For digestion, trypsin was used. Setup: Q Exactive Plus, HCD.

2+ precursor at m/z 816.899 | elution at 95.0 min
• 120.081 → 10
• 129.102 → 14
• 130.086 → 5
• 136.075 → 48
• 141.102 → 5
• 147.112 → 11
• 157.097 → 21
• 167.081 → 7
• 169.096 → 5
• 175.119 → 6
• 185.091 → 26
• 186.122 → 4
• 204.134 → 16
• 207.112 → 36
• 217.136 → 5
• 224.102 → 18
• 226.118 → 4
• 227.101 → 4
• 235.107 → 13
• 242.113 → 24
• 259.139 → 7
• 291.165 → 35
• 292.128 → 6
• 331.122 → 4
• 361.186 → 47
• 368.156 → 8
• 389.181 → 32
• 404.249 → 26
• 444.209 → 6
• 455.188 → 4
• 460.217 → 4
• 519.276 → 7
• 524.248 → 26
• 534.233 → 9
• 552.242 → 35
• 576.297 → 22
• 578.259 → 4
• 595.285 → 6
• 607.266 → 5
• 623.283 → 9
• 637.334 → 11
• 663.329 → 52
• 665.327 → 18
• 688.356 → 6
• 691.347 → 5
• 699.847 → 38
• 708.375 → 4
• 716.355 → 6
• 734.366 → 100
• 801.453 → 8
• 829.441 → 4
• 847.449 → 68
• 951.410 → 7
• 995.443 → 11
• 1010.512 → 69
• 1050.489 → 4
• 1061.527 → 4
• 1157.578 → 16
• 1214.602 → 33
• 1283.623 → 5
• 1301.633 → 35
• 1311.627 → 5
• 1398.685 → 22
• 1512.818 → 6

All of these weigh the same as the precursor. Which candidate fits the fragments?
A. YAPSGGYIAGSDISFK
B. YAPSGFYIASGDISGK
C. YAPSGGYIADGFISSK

Answer: B

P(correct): 0.99
Matched peaks: immonium F = 120.081, y1-H2O+ = 129.102, y1-NH3+ = 130.086, immonium Y = 136.075, int AP-CO = 141.102, y1+ = 147.112, int PS-CO = 157.097, int PS-H2O = 167.081, int AP = 169.096, int PS = 185.091, y2-H2O+ = 186.122, y2+ = 204.134, a2+ = 207.112, int PSG-H2O = 224.102, b2+ = 235.107, int PSG = 242.113, y3+ = 291.165, int SGF = 292.128, int ASGD = 331.122, int PSGF = 389.181, y4+ = 404.249, int SGFY = 455.188, y5+ = 519.276, int PSGFY = 552.242, y6+ = 576.297, a6+ = 595.285, b6+ = 623.283, y7+ = 663.329, int PSGFYI = 665.327, y14++ = 699.847, y8-H2O+ = 716.355, y8+ = 734.366, y9-H2O+ = 829.441, y9+ = 847.449, y10+ = 1010.512, y11+ = 1157.578, y12+ = 1214.602, y13-H2O+ = 1283.623, y13+ = 1301.633, y14+ = 1398.685